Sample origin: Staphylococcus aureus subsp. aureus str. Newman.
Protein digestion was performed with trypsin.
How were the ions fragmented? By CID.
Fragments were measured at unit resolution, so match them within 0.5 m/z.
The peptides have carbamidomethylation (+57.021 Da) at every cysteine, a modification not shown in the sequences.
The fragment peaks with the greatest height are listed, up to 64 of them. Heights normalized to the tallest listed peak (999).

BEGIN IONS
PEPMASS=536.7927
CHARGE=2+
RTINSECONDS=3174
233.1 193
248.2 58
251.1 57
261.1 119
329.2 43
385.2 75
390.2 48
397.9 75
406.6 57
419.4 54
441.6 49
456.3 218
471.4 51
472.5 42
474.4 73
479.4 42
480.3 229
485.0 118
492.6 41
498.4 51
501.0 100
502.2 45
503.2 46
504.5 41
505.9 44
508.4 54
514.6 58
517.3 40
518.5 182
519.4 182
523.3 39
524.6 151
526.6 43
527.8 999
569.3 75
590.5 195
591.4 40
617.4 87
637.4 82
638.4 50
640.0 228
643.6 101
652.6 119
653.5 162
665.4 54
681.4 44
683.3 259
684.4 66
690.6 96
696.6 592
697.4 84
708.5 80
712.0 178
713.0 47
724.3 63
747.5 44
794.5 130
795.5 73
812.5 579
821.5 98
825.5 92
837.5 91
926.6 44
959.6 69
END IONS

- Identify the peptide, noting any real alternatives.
  LFENLAHTK
Probability: 99%

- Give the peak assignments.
  a2 233.1; y2 248.2; b2 261.1; y3 385.2; b3 390.2; y4 456.3; y8²⁺ 480.3; precursor-H2O²⁺ 527.8; y5 569.3; b5 617.4; y6-H2O 665.4; y6 683.3; y6+i 684.4; y7-H2O 794.5; y7-H2O+i 795.5; y7 812.5; b7 825.5; b8 926.6; y8 959.6

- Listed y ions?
  y2, y3, y4, y5, y6, y7 and y8.